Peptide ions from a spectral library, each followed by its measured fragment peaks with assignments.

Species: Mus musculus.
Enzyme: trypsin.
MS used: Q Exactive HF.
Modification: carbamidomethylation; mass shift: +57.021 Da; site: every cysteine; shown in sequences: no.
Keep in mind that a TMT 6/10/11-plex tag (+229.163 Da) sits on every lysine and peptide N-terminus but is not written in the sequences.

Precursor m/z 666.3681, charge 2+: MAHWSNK
<pre>
• 156.124[4]
• 158.130[2]
• 159.092[4] "immonium W"
• 166.061[2]
• 173.150[5]
• 175.119[4]
• 175.156[5]
• 181.108[3] "internal-AH-28"
• 186.153[5]
• 188.160[6]
• 192.077[2]
• 209.103[10] "internal-AH"
• 211.545[10]
• 211.551[3]
• 229.167[4]
• 230.170[100] "intact tag"
• 248.181[3]
• 296.150[6] "internal-HW-28"
• 313.243[3]
• 324.145[8] "internal-HW"
• 330.270[2]
• 333.216[21] "a1"
• 360.226[1]
• 361.210[40] "b1"
• 363.156[1]
• 376.276[17] "y1"
• 378.237[1]
• 395.182[3] "internal-AHW"
• 404.253[11] "a2"
• 411.178[1] "internal-HWS"
• 431.244[2]
• 432.248[36] "b2"
• 455.317[2]
• 473.292[2] "y2-17"
• 490.319[12] "y2"
• 505.319[2]
• 508.792[2]
• 541.312[22] "a3"
• 559.340[2] "y3-18"
• 566.305[3]
• 569.307[26] "b3"
• 577.351[29] "y3"
• 606.305[2]
• 711.396[2]
• 727.391[8] "a4"
• 728.350[2]
• 746.404[2] "y4-17"
• 755.386[6] "b4"
• 763.430[24] "y4"
• 842.418[2] "b5"
• 900.489[5] "y5"
• 956.458[3] "b6"
• 957.444[2]
• 971.526[5] "y6"
• 974.473[3]
• 1173.605[1]
• 1174.602[7]
• 1176.611[5]
</pre>
Assignment confidence: high

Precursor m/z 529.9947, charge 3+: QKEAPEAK
<pre>
• 155.126[3]
• 156.123[4]
• 159.133[3]
• 173.150[10]
• 175.119[9]
• 176.160[10]
• 186.153[9]
• 188.160[8]
• 199.108[3]
• 211.467[9]
• 218.150[4]
• 219.147[3]
• 227.103[5]
• 229.167[5]
• 230.170[100] "intact tag"
• 247.197[4]
• 248.181[8]
• 313.244[3]
• 330.234[8] "a1"
• 331.218[5]
• 344.250[6]
• 358.229[15] "b1"
• 358.247[9] "b2^2"
• 375.256[5]
• 376.276[24] "y1"
• 408.771[29]
• 422.768[38] "b3^2"
• 444.290[12]
• 447.313[25] "y2"
• 458.287[14] "b4^2"
• 473.329[6]
• 487.308[3]
• 515.284[3]
• 557.338[6]
• 557.362[5]
• 561.370[3]
• 571.335[11] "b6^2"
• 576.356[7] "y3"
• 615.882[5] "y7^2"
• 658.408[3]
• 673.409[41] "y4"
• 679.906[4]
• 686.404[7]
• 689.414[6]
• 715.425[14]
• 715.483[3] "b2"
• 715.924[18]
• 717.429[15]
• 719.407[3]
• 728.452[3]
• 729.448[4]
• 732.457[3]
• 744.446[13] "y5"
• 757.442[5]
• 758.441[6]
• 760.451[8]
• 816.534[3] "a3"
• 844.529[5] "b3"
• 873.489[5] "y6"
• 915.567[4] "b4"
• 1271.718[6]
• 1273.711[5]
• 1277.736[8]
• 1279.730[6]
</pre>
Assignment confidence: high